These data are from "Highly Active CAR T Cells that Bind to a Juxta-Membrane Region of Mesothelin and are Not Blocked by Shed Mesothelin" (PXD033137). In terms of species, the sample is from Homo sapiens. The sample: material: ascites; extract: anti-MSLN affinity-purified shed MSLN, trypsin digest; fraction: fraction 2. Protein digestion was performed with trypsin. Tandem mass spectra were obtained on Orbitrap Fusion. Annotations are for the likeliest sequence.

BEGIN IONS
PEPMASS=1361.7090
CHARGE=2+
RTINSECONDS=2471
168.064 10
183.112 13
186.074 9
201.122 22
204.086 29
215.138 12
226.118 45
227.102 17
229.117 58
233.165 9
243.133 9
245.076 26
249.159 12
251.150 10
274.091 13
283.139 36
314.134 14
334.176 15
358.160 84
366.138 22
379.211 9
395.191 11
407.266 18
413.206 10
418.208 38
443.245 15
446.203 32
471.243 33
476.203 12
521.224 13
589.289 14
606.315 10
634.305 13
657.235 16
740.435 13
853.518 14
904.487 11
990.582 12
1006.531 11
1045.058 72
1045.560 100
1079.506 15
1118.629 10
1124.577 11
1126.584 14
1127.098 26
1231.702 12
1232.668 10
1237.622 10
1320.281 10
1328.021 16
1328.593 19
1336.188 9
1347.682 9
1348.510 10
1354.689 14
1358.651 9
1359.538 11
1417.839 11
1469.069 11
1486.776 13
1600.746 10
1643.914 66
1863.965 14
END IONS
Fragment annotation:
m/z 407.266: y3
m/z 740.435: y6
m/z 853.518: y7
m/z 990.582: y8
m/z 1118.629: y9
m/z 1231.702: y10
m/z 1417.839: y12
m/z 1643.914: y14
m/z 1863.965: y16
m/z 1045.058: y18++
m/z 1126.584: y19++
m/z 229.117: b2
m/z 358.160: b3
m/z 471.243: b4
m/z 634.305: b5
m/z 1079.506: b9
m/z 201.122: a2
m/z 606.315: a5
m/z 283.139: int PQG
m/z 314.134: int PES
m/z 334.176: int LGY
m/z 379.211: int IQH
m/z 413.206: int PESV
m/z 446.203: int YPQG
m/z 521.224: int DELY
m/z 1045.560: y18++ isotope
Sequence: LDELYPQGYPESVIQHLGYLFLK (prob. 99%)
Chemical formula: C130H192N28O36 | Precursor mass error: -0.7 ppm | Bonds covered: 13 of 22 | Species: Homo sapiens | Stretches of unproven order: L1-D2, P6-Q7, G8-Y9, P10-E11, S12-V13, G18-L20, F21-K23